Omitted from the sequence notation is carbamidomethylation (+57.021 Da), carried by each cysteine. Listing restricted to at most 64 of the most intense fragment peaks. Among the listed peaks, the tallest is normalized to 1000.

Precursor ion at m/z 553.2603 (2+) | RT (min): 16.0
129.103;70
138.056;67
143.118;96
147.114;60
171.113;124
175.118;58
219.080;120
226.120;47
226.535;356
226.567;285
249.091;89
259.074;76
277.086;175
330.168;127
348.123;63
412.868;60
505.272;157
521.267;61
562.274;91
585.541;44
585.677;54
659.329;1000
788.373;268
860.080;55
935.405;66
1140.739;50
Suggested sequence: VAM(+15.99)EPGAVCR [firm, 99%]
Mods: oxidation on M3
Calculated monoisotopic mass: 1104.5056 Da
Error: +0.4 ppm
Bonds covered: 5 of 9
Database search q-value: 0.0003
Measured neutral mass: 1104.506 Da
Peaks accounted for: a2+ = 143.118, b2+ = 171.113, y1+ = 175.118, internal-AM(+15.99) = 219.080, internal-PGA = 226.120, internal-M(+15.99)E-CO = 249.091, internal-M(+15.99)E-H2O = 259.074, internal-M(+15.99)E = 277.086, y6++ = 330.168, internal-AM(+15.99)E = 348.123, y5+ = 562.274, y6+ = 659.329, y7+ = 788.373, y8+ = 935.405

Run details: The sample derives from Fomitopsis pinicola. Cleaved with trypsin. The instrument in this experiment was Orbitrap Exploris 480.